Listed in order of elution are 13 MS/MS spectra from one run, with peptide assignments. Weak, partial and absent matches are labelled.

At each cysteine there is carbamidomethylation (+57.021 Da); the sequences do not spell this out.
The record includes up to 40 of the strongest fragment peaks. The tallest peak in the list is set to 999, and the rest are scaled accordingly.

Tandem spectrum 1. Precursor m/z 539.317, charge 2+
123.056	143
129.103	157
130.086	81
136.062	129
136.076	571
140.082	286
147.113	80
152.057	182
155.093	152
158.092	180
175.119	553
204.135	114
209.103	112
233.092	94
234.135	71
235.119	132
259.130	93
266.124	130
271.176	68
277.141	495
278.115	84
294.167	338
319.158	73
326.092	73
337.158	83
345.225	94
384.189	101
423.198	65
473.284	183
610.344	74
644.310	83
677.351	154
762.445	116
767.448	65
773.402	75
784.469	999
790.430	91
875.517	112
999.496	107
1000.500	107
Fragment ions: y1 (175.12); y7 (784.47); b2 (294.17); b6 (677.35); b7 (790.43); y1-NH3 (158.09); y2-NH3 (271.18); y7-NH3 (767.45); b2-NH3 (277.14); b7-NH3 (773.40); int. PASQ (384.19)
Leading candidate: HRPASQILR (99%)
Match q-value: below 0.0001
Protein's organism: Proteus mirabilis
Probable second peptide in the scan: YNAHQPEYHQAVR [z=3] - b2 (278.12); y3 (345.23); y4 (473.28); y5 (610.34); y8 (999.50)

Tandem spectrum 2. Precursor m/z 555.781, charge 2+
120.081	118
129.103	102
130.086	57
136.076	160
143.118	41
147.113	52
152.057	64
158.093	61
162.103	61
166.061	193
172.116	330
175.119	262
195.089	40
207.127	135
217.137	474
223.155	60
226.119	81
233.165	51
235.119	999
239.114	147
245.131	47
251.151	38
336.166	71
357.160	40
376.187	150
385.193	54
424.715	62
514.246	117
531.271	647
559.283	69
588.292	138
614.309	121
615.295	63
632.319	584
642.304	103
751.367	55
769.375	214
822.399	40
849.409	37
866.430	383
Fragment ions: y1 (175.12); y4 (531.27); y5 (632.32); y6 (769.38); y6++ (385.19); y7 (866.43); b2 (245.13); y1-NH3 (158.09); y4-NH3 (514.25); y5-H2O (614.31); y5-NH3 (615.30); y6-H2O (751.37); y6-H2O++ (376.19); y7-NH3 (849.41); y7-H2O++ (424.72); a2 (217.14); int. PQ (226.12); int. PH (235.12); int. HT (239.11); int. PHT (336.17); int. PQM (357.16)
Leading candidate: MLPHTPQMR (99%)
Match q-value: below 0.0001
Protein's organism: Proteus mirabilis

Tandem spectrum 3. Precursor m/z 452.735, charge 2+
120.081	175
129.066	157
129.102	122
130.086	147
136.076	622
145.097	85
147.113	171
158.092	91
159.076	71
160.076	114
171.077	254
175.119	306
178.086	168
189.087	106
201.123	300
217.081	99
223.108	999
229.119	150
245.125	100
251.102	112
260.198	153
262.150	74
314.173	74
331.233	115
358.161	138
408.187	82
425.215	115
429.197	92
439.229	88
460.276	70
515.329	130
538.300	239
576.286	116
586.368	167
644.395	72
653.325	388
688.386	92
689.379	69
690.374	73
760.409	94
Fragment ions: y1 (147.11); y2 (260.20); y3 (331.23); y4 (460.28); y6 (688.39); b2 (217.08); y1-H2O (129.10); y1-NH3 (130.09); a2 (189.09)
Leading candidate: TDDIEALK (90%)
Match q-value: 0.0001
Protein's organism: Proteus mirabilis

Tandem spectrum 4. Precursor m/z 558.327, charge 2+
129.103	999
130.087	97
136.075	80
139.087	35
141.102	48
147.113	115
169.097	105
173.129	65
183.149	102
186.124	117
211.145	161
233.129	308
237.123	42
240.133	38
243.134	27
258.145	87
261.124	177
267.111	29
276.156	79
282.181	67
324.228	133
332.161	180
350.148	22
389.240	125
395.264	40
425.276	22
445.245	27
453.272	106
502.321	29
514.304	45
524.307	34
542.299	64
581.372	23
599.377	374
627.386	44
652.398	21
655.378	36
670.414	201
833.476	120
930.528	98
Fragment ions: y1 (147.11); y2 (276.16); y3 (389.24); y4 (502.32); y5 (599.38); y6 (670.41); y7 (833.48); y8 (930.53); b2 (186.12); y1-H2O (129.10); y1-NH3 (130.09); y2-H2O (258.15); y5-H2O (581.37); y6-H2O (652.40); b2-NH3 (169.10); int. APL (282.18); int. PLL (324.23); int. PYA (332.16); int. APLL (395.26); int. YAPL (445.25); int. PLLE (453.27); int. PYAPL (542.30); int. PYAPLL (655.38); immonium Y (136.08)
Leading candidate: GKPYAPLLEK (99%)
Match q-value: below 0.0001
Protein's organism: Proteus mirabilis

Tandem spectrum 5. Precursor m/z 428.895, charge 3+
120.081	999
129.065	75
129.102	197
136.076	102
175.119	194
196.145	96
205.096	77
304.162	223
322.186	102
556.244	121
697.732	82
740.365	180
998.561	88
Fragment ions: y1 (175.12); y4 (556.24); y6 (740.37); b2 (205.10); b3 (304.16); int. ALH (322.19); immonium F (120.08)
Leading candidate: FGVQIALHDER (99%)
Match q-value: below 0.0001
Protein's organism: Proteus mirabilis

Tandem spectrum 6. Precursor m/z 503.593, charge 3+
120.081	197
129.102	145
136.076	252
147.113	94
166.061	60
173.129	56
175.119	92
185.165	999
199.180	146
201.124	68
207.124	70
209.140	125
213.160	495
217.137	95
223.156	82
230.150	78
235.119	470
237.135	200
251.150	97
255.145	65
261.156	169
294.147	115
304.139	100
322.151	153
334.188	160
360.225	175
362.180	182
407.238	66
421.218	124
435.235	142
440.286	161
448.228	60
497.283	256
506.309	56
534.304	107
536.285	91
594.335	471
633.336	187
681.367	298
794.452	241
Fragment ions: y1 (175.12); y4 (536.29); y5 (633.34); b3 (362.18); y2-NH3 (255.15); a3 (334.19); immonium Y (136.08)
Leading candidate: [Gln->pyro-Glu]-QIHIHTYPYTPR (90%)
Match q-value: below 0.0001
Protein's organism: Proteus mirabilis

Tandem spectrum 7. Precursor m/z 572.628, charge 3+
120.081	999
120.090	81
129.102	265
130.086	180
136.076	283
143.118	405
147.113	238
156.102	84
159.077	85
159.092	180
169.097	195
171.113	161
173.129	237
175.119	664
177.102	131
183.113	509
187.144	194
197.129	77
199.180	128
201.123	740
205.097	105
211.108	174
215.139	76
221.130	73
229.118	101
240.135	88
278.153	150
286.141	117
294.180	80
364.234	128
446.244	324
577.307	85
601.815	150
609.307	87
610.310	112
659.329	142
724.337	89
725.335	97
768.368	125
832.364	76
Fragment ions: y1 (175.12); y6++ (364.23); y10++ (601.82); y11++ (659.33); b2 (229.12); b3 (286.14); b2-H2O (211.11); a2 (201.12); immonium W (159.09)
Leading candidate: EVGLDSSWDRPTVVR (90%)
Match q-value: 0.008
Protein's organism: Proteus mirabilis

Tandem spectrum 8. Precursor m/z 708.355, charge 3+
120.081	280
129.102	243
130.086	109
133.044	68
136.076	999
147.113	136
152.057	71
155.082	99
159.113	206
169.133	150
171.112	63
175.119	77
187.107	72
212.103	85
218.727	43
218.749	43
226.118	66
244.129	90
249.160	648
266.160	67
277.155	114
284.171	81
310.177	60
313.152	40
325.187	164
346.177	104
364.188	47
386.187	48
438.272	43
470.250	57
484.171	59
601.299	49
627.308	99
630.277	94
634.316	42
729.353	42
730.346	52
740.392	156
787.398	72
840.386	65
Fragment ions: y1 (147.11); y2 (284.17); y3 (470.25); y4 (630.28); y5 (729.35); b6 (627.31); b7 (740.39); y1-H2O (129.10); y1-NH3 (130.09); y2-H2O (266.16); y6-NH3 (840.39); b2-H2O (155.08); immonium C(cam) (133.04)
Leading candidate: ATDKPNLICGPVQVCWHK (90%)
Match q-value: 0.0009
Protein's organism: Proteus mirabilis

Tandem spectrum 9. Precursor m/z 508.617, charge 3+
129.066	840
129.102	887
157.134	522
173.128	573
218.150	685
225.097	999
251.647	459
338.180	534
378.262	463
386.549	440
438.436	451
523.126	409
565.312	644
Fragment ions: y2 (218.15); b2 (129.07); b6 (565.31); y1-H2O (129.10); b7-H2O++ (338.18)
Leading candidate: GALSHVQQMIQLAK (60%)

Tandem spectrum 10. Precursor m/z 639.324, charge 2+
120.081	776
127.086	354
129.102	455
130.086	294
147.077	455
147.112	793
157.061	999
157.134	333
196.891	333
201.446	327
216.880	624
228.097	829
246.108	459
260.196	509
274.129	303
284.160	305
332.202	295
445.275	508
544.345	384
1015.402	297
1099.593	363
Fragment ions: y1 (147.11); y2 (260.20); y4 (445.28); y5 (544.35); b3 (246.11); y1-H2O (129.10); y1-NH3 (130.09); b2-H2O (157.06); b3-H2O (228.10); a2 (147.08)
Leading candidate: SSAMEDIVNALK (90%)
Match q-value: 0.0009
Protein's organism: Proteus mirabilis

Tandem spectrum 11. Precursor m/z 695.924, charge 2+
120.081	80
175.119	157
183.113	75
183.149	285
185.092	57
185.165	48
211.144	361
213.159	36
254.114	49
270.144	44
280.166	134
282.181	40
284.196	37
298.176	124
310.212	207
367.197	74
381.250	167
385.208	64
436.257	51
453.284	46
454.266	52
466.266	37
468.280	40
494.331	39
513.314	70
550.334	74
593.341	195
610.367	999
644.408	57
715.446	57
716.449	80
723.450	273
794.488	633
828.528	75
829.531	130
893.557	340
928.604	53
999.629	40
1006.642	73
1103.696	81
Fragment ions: y1 (175.12); y4 (513.31); y5 (610.37); y6 (723.45); y7 (794.49); y8 (893.56); y9 (1006.64); y10 (1103.70); b4 (385.21); y5-NH3 (593.34); b2-H2O (183.11); b3-H2O (270.14); b4-H2O (367.20); int. PL-CO (183.15); int. SP (185.09); int. LV-CO (185.17); int. PL (211.14); int. LV (213.16); int. SPL-H2O (280.17); int. ALP (282.18); int. LVA (284.20); int. SPL (298.18); int. PLV (310.21); int. PLVA (381.25); int. PPLQ (436.26); int. PLVAL (494.33)
Leading candidate: ISSPLVALPPLQR (99%)
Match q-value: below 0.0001
Protein's organism: Proteus mirabilis

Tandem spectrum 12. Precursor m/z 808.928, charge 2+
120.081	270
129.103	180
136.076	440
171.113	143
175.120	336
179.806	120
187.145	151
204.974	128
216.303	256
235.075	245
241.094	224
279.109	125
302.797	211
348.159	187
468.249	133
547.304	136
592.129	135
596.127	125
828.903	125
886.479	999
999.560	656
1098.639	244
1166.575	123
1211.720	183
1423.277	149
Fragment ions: y1 (175.12); y4 (547.30); y7 (886.48); y8 (999.56); y9 (1098.64); y10 (1211.72); b3-H2O (241.09); int. SM[Oxidation] (235.08); int. SM[Oxidation]L (348.16); int. PLEQ (468.25)
Leading candidate: GNSM[Oxidation]LVLPLEQMLR (90%)
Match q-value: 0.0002
Protein's organism: Proteus mirabilis

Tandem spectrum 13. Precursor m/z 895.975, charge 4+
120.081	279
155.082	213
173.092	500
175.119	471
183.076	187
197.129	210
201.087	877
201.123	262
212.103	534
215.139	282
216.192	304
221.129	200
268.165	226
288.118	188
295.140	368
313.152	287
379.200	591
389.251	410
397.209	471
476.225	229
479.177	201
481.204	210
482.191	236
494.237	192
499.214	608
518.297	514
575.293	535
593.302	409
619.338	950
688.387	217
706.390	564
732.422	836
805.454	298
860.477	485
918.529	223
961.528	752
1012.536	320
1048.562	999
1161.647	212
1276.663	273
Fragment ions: y1 (175.12); y3 (389.25); y4 (518.30); y5 (619.34); y6 (732.42); y7 (860.48); y8 (961.53); y9 (1048.56); y10 (1161.65); y11 (1276.66); b2 (201.09); b2-H2O (183.08); b4-H2O (397.21); a2 (173.09); int. VP (197.13); int. TV (201.12); int. PN (212.10); int. LT (215.14); int. VPA (268.17); int. TAD (288.12); int. PNT-H2O (295.14); int. PNT (313.15); int. TFDD (479.18); int. PAHST (494.24); int. PNTAD (499.21); int. PAHSTV (593.30); immonium F (120.08)
Leading candidate: EALTFDDVLLVPAHSTVLPNTADLSTQLTETIR (90%)
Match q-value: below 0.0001
Protein's organism: Proteus mirabilis

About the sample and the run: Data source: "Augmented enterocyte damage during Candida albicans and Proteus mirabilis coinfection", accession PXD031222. Organisms in this study: Candida albicans and Proteus mirabilis HI4320. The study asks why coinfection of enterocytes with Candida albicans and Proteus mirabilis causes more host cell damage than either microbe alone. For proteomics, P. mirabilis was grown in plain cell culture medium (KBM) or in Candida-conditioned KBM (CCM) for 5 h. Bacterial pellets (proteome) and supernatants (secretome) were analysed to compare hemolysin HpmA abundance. Recorded for this sample: strain: HI4320; medium: KBM cell culture medium; treatment: none (unconditioned medium); time: 5 h. The peptides come from proteins digested with trypsin. Instrument = Q Exactive HF.